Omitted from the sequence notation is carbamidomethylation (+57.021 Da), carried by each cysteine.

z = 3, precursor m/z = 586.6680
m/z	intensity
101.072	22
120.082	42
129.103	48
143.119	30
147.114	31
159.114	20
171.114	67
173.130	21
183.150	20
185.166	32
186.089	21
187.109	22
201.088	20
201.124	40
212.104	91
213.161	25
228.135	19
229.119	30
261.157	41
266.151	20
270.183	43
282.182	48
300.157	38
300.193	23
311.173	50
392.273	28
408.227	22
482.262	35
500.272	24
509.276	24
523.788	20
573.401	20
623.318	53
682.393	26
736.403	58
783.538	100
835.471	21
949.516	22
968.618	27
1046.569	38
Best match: VSLVEALPNVLNTFNK
Conf.: very strong, 99%
Mods: none; Theoretical neutral mass: 1756.9723 Da; Mass error: +5.6 ppm; Intensity explained: 45%; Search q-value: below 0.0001; Measured neutral mass: 1756.982 Da; Stretches of unproven order: V1-S2, V4-L7
Peak identities:
- y6, 736.403
- y5, 623.318
- PNV internal, 311.173
- b3-H2O, 282.182
- y1-H2O, 129.103
- Imm-F, 120.082
- y2, 261.157
- VEA internal, 300.157
- y9, 1046.569
- y1, 147.114
- y4, 509.276
- b3, 300.193
- y3, 408.227
- y8, 949.516
- b2, 187.109
- y7, 835.471
- y9++, 523.788
- a2, 159.114

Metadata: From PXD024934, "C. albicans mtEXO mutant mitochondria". The sample comes from Candida albicans. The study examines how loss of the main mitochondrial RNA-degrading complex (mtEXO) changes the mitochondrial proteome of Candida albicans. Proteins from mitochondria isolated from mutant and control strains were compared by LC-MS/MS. Sample details: material: isolated mitochondria; extract: FASP trypsin digest. Proteolysis: trypsin. How were the spectra acquired? On LTQ Orbitrap Elite, using HCD.